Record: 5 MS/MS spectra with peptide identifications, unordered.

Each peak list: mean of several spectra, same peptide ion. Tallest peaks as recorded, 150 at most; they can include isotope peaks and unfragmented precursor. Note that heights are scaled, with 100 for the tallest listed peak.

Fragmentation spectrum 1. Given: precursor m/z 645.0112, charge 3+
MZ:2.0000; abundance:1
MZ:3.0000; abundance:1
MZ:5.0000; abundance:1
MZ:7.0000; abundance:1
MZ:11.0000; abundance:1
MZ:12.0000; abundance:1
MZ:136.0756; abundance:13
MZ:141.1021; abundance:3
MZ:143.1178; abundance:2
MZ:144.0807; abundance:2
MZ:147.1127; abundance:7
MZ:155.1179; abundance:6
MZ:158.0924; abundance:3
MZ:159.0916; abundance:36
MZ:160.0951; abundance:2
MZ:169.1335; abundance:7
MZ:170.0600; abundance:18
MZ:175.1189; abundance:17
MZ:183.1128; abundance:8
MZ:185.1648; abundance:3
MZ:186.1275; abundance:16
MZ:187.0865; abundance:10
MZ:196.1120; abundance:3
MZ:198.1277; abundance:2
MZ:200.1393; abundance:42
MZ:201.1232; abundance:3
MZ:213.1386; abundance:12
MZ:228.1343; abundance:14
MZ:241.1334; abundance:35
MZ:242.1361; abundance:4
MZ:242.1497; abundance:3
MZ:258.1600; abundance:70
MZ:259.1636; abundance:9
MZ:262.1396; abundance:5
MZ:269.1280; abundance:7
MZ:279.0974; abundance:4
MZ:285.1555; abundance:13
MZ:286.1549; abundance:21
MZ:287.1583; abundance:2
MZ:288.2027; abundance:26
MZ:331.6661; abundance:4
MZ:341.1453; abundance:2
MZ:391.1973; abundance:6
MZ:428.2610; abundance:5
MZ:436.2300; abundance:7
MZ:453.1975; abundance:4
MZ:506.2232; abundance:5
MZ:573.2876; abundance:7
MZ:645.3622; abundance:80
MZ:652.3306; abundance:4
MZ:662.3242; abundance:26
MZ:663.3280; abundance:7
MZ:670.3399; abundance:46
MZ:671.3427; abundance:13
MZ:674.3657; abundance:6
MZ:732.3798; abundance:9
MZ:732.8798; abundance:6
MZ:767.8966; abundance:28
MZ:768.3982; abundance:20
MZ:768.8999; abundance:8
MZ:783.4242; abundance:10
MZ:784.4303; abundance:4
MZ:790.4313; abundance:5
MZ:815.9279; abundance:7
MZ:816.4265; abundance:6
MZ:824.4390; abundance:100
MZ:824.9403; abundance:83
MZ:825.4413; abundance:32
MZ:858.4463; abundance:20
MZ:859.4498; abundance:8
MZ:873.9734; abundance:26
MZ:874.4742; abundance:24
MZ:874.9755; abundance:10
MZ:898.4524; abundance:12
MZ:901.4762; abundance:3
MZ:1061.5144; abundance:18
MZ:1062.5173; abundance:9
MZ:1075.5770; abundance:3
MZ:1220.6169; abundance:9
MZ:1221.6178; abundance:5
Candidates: {"WVLASRPHGAPVPENFR": 0.99}
Matched peaks:
y(15)++	824.4390
y(15)++ isotope	824.9403
a(2)	258.1600
W immonium	159.0916
y(15)++ 2nd isotope	825.4413
y(14)++	767.8966
y(5)	662.3242
y(16)++	873.9734
y(16)++ isotope	874.4742
b(2)	286.1549
y(14)++ isotope	768.3982
y(7)	858.4463
y(1)	175.1189
y(16)++ 2nd isotope	874.9755
y(11)	1220.6169
y(13)++	732.3798
a(2) isotope	259.1636
y(7) isotope	859.4498
y(14)++ 2nd isotope	768.8999
y(5) isotope	663.3280
y(3)	436.2300
y(15)-NH3++	815.9279
y(13)++ isotope	732.8798
y(15)-NH3++ isotope	816.4265
internal LASR	428.2610
y(11) isotope	1221.6178
y(5)++	331.6661
b(10)	1075.5770
y(1)-NH3	158.0924
W immonium isotope	160.0951
internal PEN	341.1453
b(2) isotope	287.1583

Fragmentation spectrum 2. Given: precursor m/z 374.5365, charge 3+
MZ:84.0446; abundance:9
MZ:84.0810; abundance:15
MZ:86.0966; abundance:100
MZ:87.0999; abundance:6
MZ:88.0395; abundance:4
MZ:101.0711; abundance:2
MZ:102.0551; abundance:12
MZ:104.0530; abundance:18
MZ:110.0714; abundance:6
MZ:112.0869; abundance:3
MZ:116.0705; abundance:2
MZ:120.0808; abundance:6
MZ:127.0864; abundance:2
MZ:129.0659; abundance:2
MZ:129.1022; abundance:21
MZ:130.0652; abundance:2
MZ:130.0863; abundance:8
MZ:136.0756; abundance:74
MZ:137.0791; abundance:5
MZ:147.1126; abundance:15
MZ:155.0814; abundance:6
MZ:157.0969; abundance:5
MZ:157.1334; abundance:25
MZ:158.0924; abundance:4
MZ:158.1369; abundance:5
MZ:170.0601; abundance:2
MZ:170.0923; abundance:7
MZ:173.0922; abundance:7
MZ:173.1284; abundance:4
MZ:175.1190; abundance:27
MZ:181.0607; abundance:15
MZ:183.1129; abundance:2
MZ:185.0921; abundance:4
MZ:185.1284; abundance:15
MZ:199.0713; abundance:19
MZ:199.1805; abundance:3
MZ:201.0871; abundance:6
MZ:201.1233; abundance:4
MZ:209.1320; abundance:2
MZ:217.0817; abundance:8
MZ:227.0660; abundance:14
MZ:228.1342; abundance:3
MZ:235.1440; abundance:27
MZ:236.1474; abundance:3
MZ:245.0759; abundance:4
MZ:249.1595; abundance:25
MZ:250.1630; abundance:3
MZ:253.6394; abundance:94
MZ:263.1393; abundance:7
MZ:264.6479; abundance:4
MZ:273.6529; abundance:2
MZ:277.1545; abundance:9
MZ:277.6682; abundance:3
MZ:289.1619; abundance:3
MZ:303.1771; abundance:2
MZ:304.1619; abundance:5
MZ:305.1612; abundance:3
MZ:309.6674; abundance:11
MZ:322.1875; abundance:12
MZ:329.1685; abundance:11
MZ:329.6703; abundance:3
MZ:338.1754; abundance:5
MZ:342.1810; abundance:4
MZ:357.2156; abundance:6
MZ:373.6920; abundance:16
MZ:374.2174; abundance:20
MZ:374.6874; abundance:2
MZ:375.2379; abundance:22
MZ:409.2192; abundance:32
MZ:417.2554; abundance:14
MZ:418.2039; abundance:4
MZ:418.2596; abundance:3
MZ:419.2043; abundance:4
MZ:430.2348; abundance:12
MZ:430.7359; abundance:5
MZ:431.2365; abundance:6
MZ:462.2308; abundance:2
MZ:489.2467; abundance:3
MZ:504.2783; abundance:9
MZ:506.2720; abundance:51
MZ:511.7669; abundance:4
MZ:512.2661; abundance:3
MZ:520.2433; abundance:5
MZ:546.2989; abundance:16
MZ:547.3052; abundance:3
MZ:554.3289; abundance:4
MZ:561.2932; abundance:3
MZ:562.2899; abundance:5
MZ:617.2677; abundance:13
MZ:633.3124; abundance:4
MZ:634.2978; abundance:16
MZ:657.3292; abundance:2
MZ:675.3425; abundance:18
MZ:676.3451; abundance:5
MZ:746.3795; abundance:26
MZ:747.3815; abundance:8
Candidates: {"VYLAEEGGRK": 0.99}
Matched peaks:
L/I immonium	86.0966
Y immonium	136.0756
a(2)	235.1440
y(7)	746.3795
y(1)-H2O	129.1022
y(6)	675.3425
y(5)	546.2989
K-NH3 immonium	84.0810
y(1)	147.1126
y(4)	417.2554
y(8)++	430.2348
E immonium	102.0551
y(6)-H2O++	329.1685
E-H2O immonium	84.0446
y(7) isotope	747.3815
y(1)-NH3	130.0863
b(2)	263.1393
L/I immonium isotope	87.0999
y(8)++ isotope	430.7359
y(6) isotope	676.3451
Y immonium isotope	137.0791
y(6)++	338.1754
y(9)++	511.7669
y(5)-H2O++	264.6479
a(2) isotope	236.1474
y(6)-H2O++ isotope	329.6703
y(5) isotope	547.3052
y(9)++ isotope	512.2661
y(4) isotope	418.2596
R-NH3 immonium	112.0869
precursor++	561.2932
y(4)++	209.1320
y(6)-H2O	657.3292
y(5)++	273.6529

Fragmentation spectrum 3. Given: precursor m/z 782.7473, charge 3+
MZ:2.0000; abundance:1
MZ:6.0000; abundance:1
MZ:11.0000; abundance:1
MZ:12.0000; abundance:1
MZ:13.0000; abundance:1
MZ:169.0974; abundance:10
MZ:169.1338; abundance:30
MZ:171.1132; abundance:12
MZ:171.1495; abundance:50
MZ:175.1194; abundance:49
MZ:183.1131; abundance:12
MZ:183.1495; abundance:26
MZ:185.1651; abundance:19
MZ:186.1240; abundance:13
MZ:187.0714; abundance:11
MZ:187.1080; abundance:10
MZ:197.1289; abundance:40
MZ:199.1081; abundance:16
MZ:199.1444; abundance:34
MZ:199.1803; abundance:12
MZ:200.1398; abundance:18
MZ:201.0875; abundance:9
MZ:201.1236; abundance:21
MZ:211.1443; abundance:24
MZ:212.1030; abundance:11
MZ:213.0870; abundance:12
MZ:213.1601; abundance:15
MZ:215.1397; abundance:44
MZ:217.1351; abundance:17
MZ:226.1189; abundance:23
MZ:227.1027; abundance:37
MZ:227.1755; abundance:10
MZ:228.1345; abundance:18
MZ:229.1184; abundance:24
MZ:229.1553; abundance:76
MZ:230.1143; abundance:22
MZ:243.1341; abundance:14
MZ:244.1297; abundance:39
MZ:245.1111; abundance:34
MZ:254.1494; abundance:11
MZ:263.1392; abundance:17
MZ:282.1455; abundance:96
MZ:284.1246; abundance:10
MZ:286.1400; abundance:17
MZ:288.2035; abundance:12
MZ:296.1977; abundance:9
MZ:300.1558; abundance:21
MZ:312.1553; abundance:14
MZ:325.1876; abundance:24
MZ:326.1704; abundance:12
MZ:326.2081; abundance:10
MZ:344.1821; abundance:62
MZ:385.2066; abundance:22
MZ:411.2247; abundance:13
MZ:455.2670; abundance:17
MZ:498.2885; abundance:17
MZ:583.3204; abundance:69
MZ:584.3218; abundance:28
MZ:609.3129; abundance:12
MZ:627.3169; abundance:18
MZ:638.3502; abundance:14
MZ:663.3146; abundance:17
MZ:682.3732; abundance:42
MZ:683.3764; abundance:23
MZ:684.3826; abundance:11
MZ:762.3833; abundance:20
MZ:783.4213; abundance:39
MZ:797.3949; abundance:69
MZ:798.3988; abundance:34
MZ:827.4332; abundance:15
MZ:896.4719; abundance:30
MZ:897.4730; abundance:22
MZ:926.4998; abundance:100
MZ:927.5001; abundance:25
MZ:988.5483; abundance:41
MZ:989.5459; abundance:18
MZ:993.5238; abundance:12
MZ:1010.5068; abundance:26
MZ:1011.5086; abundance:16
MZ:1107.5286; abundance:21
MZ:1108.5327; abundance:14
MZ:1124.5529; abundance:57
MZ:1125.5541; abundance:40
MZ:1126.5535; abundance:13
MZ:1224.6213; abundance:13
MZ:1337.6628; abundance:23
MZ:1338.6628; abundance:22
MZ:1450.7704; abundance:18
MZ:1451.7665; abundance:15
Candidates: {"VVEGLPVMALNVNNVDVNFFR": 0.99}
Matched peaks:
internal EGL-H2O	282.1455
y(6)	797.3949
y(9)	1124.5529
a(2)	171.1495
y(1)	175.1194
y(5)	682.3732
y(9) isotope	1125.5541
b(2)	199.1444
y(6) isotope	798.3988
y(8)	1010.5068
y(11)	1337.6628
y(5) isotope	683.3764
y(11) isotope	1338.6628
b(4)	385.2066
y(9)-NH3	1107.5286
internal EGL	300.1558
b(14)	1450.7704
b(5)	498.2885
internal VEG	286.1400
y(8) isotope	1011.5086
b(14) isotope	1451.7665
y(9)-NH3 isotope	1108.5327
y(9) 2nd isotope	1126.5535
y(5) 2nd isotope	684.3826

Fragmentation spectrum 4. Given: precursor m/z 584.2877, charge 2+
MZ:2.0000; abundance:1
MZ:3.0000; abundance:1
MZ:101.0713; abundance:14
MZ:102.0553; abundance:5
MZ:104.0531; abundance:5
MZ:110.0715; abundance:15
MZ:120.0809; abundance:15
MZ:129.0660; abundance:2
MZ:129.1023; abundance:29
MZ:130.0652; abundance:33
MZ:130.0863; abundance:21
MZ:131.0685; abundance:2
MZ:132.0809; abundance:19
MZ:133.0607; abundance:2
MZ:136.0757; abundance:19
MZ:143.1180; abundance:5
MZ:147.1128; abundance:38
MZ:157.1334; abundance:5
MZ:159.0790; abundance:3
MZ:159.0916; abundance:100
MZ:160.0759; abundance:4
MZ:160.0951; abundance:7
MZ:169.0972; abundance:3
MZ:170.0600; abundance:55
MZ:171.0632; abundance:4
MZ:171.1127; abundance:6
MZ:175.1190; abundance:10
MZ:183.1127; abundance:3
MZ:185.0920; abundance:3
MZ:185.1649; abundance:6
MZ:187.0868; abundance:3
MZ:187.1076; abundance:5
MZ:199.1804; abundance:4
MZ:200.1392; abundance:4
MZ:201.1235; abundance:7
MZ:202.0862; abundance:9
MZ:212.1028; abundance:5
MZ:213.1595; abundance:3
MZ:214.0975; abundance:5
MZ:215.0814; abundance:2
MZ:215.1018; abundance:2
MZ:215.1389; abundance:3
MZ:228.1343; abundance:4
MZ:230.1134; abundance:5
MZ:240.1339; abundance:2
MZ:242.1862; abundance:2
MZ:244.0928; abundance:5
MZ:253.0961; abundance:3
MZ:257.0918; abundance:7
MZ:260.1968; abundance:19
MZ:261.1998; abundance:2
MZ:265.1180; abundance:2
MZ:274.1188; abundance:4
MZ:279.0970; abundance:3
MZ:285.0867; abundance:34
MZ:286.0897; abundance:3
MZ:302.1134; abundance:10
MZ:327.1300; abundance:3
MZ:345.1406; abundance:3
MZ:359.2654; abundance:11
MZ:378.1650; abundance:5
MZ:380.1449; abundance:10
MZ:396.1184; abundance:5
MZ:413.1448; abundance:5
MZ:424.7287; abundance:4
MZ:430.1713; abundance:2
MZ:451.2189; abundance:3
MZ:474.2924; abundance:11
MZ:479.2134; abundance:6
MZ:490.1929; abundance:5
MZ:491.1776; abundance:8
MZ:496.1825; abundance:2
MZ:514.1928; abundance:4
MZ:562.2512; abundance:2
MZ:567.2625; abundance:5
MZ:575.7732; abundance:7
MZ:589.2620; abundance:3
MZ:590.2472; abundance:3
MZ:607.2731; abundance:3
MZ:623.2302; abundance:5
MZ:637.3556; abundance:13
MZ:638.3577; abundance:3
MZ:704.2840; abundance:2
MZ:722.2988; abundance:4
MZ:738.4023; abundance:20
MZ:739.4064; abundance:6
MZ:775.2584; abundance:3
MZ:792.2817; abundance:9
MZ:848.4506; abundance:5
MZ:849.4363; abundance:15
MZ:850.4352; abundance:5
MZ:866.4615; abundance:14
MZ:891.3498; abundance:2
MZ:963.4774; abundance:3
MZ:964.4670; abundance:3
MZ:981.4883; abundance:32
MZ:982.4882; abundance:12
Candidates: {"WDQTYDVIK": 0.99}
Matched peaks:
W immonium	159.0916
y(1)	147.1128
y(8)	981.4883
y(1)-H2O	129.1023
y(1)-NH3	130.0863
y(6)	738.4023
y(2)	260.1968
Y immonium	136.0757
y(7)-NH3	849.4363
Q immonium	101.0713
y(7)	866.4615
y(5)	637.3556
y(8) isotope	982.4882
y(3)	359.2654
y(4)	474.2924
b(2)	302.1134
internal TYD	380.1449
b(6)-NH3	792.2817
precursor-NH3++	575.7732
W immonium isotope	160.0951
y(6) isotope	739.4064
internal TYDV	479.2134
internal VI-CO	185.1649
y(7)-NH3 isotope	850.4352
internal DQ	244.0928
internal DV-CO	187.1076
internal QT-H2O	212.1028
internal YDV	378.1650
internal QT	230.1134
y(7)-H2O	848.4506
b(3)-NH3	413.1448
b(4)-NH3	514.1928
a(2)	274.1188
y(7)-H2O++	424.7287
internal YD	279.0970
internal DQT	345.1406
y(8)-NH3	964.4670
y(5) isotope	638.3577
internal VI	213.1595
y(8)-H2O	963.4774
internal DQT-H2O	327.1300
b(7)-NH3	891.3498
b(3)	430.1713
internal TY	265.1180
y(2)-H2O	242.1862
internal DV	215.1018
y(2) isotope	261.1998

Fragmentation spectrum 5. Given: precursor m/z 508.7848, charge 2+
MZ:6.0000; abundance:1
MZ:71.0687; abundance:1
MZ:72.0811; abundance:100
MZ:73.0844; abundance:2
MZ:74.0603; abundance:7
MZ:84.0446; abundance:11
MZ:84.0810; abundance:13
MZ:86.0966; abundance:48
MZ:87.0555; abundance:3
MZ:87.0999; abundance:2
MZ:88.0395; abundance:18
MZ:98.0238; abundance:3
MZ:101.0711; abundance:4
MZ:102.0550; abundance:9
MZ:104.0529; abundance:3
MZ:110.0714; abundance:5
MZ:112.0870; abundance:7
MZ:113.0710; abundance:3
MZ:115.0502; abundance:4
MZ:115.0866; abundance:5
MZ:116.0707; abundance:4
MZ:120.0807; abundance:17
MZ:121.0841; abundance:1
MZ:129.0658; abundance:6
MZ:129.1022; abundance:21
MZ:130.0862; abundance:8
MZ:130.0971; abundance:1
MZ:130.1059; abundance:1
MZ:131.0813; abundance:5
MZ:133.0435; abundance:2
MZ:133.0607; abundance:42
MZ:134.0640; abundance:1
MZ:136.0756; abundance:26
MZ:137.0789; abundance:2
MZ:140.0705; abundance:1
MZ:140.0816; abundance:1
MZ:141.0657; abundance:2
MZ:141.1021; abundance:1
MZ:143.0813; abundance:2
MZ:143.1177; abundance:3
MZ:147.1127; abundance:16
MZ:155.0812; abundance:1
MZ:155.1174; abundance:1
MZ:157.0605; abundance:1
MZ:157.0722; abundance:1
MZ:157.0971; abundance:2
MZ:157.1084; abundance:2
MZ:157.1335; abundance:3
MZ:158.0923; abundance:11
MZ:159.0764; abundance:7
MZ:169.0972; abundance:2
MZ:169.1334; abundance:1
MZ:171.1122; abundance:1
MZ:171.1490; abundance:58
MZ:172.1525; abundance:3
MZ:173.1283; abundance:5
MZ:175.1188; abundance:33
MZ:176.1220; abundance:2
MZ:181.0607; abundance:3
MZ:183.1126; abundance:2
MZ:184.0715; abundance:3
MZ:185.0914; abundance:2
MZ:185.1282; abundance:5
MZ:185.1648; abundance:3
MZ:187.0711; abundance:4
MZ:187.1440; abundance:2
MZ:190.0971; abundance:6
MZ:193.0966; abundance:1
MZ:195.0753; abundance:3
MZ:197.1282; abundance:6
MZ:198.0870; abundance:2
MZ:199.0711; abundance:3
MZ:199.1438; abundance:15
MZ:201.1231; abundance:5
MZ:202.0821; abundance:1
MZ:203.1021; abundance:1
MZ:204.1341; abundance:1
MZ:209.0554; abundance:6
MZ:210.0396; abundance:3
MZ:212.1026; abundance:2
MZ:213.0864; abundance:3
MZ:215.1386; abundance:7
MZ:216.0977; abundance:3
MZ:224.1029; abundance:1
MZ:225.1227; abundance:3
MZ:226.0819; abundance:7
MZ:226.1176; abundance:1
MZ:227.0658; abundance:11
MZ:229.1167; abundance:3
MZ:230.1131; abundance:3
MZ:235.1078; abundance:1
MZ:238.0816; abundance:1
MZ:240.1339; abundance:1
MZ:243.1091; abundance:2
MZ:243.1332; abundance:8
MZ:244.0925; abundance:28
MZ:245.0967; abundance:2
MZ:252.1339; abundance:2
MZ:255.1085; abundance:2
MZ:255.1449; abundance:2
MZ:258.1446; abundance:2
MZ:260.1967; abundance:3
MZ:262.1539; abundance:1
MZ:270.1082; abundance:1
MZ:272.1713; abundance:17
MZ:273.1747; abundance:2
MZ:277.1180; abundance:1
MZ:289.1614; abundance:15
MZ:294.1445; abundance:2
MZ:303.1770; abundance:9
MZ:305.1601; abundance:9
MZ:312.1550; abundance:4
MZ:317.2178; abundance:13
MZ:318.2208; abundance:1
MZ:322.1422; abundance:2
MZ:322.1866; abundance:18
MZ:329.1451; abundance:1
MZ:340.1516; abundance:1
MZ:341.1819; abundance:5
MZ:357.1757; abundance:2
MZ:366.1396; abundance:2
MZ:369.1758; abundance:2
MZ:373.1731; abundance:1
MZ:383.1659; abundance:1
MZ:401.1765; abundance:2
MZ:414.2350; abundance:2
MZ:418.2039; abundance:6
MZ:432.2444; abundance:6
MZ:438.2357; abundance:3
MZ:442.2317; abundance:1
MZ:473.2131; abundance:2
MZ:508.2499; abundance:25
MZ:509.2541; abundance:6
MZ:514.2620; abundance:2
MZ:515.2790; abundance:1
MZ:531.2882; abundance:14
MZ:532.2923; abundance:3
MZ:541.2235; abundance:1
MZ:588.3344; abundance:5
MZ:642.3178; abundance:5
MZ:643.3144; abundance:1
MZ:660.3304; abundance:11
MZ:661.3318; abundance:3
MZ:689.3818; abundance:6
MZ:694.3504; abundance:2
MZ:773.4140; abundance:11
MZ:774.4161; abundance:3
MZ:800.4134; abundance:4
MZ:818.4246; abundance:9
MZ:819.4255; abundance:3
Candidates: {"VVETGVDGIK": 0.99}
Matched peaks:
V immonium	72.0811
a(2)	171.1490
L/I immonium	86.0966
y(1)-H2O	129.1022
D immonium	88.0395
y(1)	147.1127
b(2)	199.1438
y(3)	317.2178
K-NH3 immonium	84.0810
E-H2O immonium	84.0446
y(8)	818.4246
E immonium	102.0550
y(1)-NH3	130.0862
T immonium	74.0603
y(7)	689.3818
y(4)	432.2444
y(6)	588.3344
y(8)-H2O	800.4134
a(2) isotope	172.1525
y(2)	260.1967
y(8) isotope	819.4255
V immonium isotope	73.0844
internal TGV	258.1446
y(4)-H2O	414.2350
L/I immonium isotope	87.0999
internal TGV-H2O	240.1339
internal GVDG	329.1451
y(3) isotope	318.2208
internal TGVD	373.1731
y(1)-H2O isotope	130.1059

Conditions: The material is from Escherichia coli. Fragmentation mode: HCD.